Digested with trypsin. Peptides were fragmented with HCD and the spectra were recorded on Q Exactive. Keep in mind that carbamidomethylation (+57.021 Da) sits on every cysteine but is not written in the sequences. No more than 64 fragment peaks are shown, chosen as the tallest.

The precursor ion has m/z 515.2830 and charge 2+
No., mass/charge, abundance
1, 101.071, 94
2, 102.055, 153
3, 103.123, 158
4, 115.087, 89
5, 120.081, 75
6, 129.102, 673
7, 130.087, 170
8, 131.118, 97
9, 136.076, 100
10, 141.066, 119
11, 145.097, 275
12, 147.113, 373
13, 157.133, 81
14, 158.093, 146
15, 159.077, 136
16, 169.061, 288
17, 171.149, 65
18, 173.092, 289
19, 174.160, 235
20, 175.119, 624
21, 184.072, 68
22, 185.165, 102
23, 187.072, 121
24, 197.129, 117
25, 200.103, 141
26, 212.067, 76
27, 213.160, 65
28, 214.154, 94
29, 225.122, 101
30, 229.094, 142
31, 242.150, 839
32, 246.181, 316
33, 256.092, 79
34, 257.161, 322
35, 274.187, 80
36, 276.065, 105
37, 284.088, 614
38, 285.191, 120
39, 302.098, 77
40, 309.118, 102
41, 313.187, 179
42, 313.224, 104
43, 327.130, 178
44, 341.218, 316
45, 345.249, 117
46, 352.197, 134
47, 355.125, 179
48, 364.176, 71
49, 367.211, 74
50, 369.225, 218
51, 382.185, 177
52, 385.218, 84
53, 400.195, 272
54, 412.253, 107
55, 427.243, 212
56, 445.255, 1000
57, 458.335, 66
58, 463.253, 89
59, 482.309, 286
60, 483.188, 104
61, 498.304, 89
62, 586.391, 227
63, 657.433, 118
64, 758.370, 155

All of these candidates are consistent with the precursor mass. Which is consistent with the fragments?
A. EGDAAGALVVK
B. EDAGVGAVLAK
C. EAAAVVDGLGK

Option: A; peptide: EGDAAGALVVK.

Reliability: near certain, 99%
What each peak is: y1 (147.113) | y2 (246.181) | y3 (345.249) | y4 (458.335) | y6 (586.391) | y7 (657.433) | b2 (187.072) | b3 (302.098) | y1-18 (129.102) | y1-17 (130.087) | y6-17^2+ (285.191) | b2-18 (169.061) | b3-18 (284.088) | b4-18 (355.125) | b6-18 (483.188) | a1 (102.055) | a2 (159.077) | AAG internal (200.103) | GAL internal (242.150) | AGAL internal (313.187) | GALV internal (341.218)